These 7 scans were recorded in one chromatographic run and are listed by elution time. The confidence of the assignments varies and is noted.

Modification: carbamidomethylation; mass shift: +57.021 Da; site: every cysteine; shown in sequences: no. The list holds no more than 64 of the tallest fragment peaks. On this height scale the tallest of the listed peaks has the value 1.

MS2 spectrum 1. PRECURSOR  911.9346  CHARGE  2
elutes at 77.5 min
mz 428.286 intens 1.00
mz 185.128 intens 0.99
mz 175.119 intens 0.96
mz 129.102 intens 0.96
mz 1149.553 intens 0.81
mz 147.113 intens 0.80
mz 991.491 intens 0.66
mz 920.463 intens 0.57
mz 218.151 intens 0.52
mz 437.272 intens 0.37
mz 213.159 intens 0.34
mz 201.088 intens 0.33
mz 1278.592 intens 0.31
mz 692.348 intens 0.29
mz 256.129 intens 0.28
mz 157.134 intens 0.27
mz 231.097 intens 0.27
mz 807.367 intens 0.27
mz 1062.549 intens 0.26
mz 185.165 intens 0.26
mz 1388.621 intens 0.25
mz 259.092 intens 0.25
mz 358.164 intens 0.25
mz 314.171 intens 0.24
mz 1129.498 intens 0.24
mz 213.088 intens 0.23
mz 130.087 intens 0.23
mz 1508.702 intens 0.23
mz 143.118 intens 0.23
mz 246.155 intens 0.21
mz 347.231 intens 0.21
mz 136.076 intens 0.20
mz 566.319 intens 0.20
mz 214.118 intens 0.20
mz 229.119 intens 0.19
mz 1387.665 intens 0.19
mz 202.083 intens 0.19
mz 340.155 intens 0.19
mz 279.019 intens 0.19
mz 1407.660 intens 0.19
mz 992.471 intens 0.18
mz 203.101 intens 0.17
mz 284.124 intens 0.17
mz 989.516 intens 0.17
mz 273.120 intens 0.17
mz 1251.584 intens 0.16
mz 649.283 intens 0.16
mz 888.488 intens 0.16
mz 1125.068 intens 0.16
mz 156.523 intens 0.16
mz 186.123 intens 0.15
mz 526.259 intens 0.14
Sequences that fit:
1) LAETEESAALDSEESIK selected as M+1 0.99
Measured neutral mass: 1821.855 Da (M+1 peak)
Peak assignments:
129.102	y1-H2O
130.087	y1-NH3
147.113	y1
157.134	a2
185.128	b2
314.171	b3
347.231	y3
526.259	b5-H2O
692.348	y6
807.367	y7
920.463	y8
991.491	y9
1062.549	y10
1149.553	y11
1278.592	y12
1407.660	y13
1508.702	y14

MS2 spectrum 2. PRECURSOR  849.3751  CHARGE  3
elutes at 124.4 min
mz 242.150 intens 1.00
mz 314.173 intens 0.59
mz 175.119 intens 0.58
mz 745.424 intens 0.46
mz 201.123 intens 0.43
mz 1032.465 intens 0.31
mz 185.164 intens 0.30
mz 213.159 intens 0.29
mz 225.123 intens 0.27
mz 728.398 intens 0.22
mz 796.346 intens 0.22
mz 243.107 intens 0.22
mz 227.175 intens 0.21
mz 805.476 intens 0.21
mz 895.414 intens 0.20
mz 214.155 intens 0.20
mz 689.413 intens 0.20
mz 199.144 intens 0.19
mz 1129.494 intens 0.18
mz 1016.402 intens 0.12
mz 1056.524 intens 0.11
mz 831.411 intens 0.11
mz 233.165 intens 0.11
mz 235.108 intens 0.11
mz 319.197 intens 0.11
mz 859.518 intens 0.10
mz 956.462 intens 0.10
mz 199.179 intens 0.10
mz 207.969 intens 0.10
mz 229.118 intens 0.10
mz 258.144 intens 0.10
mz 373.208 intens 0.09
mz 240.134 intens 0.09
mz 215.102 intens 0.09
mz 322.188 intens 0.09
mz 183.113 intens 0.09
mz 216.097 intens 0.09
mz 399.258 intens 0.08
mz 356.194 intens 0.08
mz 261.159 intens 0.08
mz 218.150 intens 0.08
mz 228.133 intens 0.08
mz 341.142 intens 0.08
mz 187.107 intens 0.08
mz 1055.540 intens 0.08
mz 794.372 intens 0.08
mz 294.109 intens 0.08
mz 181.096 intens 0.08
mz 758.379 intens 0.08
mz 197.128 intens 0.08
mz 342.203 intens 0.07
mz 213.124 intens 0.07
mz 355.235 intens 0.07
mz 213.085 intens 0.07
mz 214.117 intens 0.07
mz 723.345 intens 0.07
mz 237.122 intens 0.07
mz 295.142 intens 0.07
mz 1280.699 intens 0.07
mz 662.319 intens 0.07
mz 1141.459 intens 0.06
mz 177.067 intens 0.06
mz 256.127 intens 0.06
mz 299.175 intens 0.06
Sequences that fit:
1) VVDISGGCGDM(+15.99)YEIHVESEEFR selected as M+2 0.90
Measured neutral mass: 2545.103 Da (M+2 peak)
Peak assignments:
175.119	y1
199.144	b2
240.134	internal ISG-H2O
258.144	internal ISG
314.173	b3
322.188	y2
796.346	y6
895.414	y7
1032.465	y8

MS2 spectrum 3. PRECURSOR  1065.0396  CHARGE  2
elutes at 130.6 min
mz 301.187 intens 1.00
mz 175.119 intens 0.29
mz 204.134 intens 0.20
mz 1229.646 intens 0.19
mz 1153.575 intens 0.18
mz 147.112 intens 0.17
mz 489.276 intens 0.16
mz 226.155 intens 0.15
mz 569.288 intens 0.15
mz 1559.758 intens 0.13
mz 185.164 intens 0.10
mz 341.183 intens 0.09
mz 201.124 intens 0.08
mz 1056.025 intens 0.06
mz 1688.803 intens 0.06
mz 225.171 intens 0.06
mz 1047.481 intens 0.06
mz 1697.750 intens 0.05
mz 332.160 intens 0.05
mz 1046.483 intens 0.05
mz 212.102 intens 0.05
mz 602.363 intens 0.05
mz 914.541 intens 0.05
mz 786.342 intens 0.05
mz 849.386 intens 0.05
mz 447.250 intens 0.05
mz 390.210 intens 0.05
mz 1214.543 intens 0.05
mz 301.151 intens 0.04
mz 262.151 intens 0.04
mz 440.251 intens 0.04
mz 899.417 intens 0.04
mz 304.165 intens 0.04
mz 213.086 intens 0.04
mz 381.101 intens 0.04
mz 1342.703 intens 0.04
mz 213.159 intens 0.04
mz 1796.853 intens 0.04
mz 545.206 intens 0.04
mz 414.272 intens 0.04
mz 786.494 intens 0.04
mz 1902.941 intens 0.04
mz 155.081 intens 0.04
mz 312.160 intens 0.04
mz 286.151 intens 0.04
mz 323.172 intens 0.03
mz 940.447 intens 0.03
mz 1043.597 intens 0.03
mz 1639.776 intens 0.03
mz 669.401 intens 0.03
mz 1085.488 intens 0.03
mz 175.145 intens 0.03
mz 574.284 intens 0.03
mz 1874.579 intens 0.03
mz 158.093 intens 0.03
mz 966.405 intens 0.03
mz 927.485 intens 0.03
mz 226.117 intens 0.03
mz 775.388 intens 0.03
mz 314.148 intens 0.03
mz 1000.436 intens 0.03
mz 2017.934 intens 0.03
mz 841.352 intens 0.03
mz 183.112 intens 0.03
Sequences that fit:
1) KPDVEGCLGEEGAALIVQSR selected as M+1 0.95
Measured neutral mass: 2128.065 Da (M+1 peak)
Peak assignments:
158.093	y1-NH3
175.119	y1
226.155	b2
262.151	y2
323.172	b3-H2O
341.183	b3
390.210	y3
440.251	b4
489.276	y4
569.288	b5
602.363	y5
786.342	b7
786.494	y7
899.417	b8
914.541	y9
1043.597	y10
1056.025	p-NH3 2+
1085.488	b10
1214.543	b11
1229.646	y12
1559.758	y15
1639.776	b16
1688.803	y16
1902.941	y18

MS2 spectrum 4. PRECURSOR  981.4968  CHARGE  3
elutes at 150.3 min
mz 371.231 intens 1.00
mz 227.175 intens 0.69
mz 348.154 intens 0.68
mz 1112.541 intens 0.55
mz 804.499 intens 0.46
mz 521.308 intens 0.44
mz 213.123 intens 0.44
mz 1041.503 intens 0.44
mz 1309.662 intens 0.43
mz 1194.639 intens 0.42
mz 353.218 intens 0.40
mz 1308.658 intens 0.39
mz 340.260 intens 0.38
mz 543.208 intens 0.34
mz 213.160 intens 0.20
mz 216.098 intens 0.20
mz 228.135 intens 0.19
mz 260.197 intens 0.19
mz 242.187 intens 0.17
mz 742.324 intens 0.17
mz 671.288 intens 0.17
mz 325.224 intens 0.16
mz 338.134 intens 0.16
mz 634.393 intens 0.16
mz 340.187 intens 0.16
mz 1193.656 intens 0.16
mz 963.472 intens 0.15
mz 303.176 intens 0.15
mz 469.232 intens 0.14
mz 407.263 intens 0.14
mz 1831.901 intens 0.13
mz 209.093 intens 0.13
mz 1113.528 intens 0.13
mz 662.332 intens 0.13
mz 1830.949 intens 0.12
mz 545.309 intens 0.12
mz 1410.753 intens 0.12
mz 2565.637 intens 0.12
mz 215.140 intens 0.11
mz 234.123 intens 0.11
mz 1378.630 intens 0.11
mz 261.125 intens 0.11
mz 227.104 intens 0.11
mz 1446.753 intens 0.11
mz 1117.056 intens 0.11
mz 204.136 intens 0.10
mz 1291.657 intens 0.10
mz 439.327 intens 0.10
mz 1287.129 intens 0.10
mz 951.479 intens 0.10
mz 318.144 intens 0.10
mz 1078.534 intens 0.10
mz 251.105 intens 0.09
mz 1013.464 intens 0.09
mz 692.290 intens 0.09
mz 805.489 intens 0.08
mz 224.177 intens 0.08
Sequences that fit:
1) KIEPELESDAPVTSHDSSTN(+0.98)GLINFIK 0.95
Measured neutral mass: 2941.469 Da
Peak assignments:
204.136	y3 2+
209.093	internal EP-H2O
224.177	b2-H2O
227.104	internal EP
227.175	internal LI
228.135	internal IN
242.187	b2
260.197	y2
340.187	internal IEP
353.218	b3-H2O
371.231	b3
407.263	y3
469.232	internal IEPE
521.308	y4
545.309	y10-H2O 2+
634.393	y5
671.288	internal PELESD
804.499	y7
951.479	y18 2+
1041.503	b9
1112.541	b10
1117.056	y21 2+
1194.639	y11
1291.657	b12-NH3
1308.658	b12
1309.662	y12
1830.949	y17

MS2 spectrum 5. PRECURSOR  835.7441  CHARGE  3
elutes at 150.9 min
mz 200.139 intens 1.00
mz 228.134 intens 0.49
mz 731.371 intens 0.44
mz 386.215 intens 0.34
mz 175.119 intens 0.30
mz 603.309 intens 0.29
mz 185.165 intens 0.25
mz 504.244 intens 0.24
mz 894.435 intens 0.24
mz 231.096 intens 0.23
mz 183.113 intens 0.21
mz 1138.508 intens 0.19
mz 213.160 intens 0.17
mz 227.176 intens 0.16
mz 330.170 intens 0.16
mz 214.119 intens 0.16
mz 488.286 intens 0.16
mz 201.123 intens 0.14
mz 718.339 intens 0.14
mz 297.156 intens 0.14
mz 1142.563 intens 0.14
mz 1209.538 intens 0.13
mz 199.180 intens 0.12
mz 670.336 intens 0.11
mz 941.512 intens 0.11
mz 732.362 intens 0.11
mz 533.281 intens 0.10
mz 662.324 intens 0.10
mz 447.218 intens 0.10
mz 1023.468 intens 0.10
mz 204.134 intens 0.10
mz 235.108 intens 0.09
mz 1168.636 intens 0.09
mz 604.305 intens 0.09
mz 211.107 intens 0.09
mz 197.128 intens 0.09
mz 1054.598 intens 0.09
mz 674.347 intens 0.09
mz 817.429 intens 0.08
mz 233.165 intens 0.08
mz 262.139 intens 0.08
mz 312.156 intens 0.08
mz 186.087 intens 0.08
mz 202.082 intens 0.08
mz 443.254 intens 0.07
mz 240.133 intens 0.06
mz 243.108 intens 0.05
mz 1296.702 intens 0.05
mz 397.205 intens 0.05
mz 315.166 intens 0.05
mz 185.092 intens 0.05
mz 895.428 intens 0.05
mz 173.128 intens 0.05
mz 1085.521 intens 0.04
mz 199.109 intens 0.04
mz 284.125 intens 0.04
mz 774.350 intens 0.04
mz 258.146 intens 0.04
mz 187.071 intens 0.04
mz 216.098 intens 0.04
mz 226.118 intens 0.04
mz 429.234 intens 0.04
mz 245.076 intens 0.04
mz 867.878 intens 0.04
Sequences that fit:
1) IVTEVVQN(+0.98)GNDFTWTQHFPGGR selected as M+2 0.50
2) IVTEVVQNGNDFTWTQHFPGGR selected as M+3 0.30
3) IVTEVVQNGN(+0.98)DFTWTQHFPGGR selected as M+2 0.10
4) something else 0.10
Either deamidation, or the instrument picked a heavier isotope.
Measured neutral mass: 2504.210 Da (M+2 peak)
Peak assignments (first sequence):
175.119	y1
185.165	a2
213.160	b2
386.215	y4
443.254	b4
533.281	y5
670.336	y6
867.878	y15 2+
941.512	b9
1085.521	y9

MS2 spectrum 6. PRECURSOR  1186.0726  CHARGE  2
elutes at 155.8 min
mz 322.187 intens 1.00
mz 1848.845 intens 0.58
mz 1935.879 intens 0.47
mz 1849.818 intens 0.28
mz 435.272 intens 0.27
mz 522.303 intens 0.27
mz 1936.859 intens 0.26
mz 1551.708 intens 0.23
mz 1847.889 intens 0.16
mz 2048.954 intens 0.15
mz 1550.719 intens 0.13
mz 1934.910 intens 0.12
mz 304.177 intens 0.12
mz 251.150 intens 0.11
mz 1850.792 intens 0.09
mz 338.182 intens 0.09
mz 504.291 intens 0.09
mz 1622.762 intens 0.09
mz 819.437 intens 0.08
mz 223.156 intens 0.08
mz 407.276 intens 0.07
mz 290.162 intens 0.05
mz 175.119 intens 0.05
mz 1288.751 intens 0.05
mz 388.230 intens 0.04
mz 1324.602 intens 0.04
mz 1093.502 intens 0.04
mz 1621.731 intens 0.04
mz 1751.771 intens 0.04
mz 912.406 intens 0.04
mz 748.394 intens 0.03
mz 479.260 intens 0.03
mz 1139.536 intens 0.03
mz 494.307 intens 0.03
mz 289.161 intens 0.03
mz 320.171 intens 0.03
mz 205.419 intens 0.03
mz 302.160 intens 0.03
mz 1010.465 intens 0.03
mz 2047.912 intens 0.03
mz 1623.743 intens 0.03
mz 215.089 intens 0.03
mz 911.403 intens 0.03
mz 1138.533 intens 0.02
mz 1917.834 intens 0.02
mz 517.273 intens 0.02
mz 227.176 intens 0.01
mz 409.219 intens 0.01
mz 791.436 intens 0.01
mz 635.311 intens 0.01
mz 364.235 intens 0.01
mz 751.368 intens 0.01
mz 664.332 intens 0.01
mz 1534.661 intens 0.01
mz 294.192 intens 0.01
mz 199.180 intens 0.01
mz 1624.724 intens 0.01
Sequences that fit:
1) ALHISPEAPEWQ(+0.98)VCSFEVNR selected as M+1 0.85
2) ALHISPEAPEWQVCSFEVNR selected as M+2 0.05
Either deamidation, or the instrument picked a heavier isotope.
Measured neutral mass: 2370.131 Da (M+1 peak)
Peak assignments (first sequence):
175.119	y1
223.156	internal LH-CO
251.150	internal LH
289.161	y2
294.192	a3
304.177	b3-H2O
320.171	internal HIS-H2O
322.187	b3
338.182	internal HIS
364.235	internal LHI
388.230	y3
407.276	a4
435.272	b4
494.307	a5
504.291	b5-H2O
517.273	y4
522.303	b5
664.332	y5
748.394	b7
751.368	y6
791.436	a8
819.437	b8
911.403	y7
912.406	y7 M+1
1010.465	y8
1093.502	y18 2+
1534.661	y12-NH3
1551.708	y12
1751.771	y14
1848.845	y15
1917.834	y16-H2O
1935.879	y16
2048.954	y17

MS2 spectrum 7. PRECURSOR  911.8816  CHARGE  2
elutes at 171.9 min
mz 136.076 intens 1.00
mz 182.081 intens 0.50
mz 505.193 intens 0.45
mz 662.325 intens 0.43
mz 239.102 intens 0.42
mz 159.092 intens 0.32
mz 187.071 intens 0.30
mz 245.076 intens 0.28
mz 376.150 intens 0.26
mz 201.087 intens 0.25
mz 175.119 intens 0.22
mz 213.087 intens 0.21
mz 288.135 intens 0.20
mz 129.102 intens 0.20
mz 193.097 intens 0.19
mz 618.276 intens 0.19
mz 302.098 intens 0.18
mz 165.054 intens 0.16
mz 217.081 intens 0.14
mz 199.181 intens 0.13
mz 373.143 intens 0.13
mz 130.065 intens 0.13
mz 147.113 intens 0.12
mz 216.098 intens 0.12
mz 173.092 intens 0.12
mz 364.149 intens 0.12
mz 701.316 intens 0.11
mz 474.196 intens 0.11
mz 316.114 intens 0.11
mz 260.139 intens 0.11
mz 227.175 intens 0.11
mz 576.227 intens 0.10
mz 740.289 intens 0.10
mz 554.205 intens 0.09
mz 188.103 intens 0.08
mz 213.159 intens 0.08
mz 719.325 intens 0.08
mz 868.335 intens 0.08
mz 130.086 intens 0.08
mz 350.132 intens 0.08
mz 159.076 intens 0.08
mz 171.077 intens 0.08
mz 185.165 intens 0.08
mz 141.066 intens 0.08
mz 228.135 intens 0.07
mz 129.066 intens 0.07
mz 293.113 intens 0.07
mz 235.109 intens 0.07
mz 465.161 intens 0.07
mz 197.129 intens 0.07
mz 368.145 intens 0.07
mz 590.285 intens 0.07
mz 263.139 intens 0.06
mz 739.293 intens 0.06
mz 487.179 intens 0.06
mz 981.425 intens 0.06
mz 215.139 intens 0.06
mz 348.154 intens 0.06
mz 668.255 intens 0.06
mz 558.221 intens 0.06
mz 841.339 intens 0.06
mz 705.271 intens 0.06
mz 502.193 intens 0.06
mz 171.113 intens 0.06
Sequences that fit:
1) AEYPDYEITWADEGY selected as M+1 0.99
Measured neutral mass: 1821.749 Da (M+1 peak)
Peak assignments:
136.076	immonium Y
159.092	immonium W
173.092	a2
182.081	y1
201.087	b2
239.102	y2
302.098	internal DEG
316.114	internal ADE
350.132	y3-H2O
364.149	b3
368.145	y3
376.150	internal YPD
465.161	y4-H2O
474.196	internal TWAD
502.193	internal WADE
505.193	internal EYPD
554.205	y5
558.221	b5-H2O
576.227	b5
618.276	internal PDYEI
719.325	internal PDYEIT
739.293	b6
740.289	y6
841.339	y7
868.335	b7
981.425	b8

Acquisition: In terms of species, the sample is from Taeniopygia guttata. Recorded for this sample: run type: fraction series; extract: RIPA buffer protein extract, SDS-PAGE in-gel tryptic digest. Protein digestion was performed with trypsin. The instrument was Q Exactive, and the fragmentation method was HCD.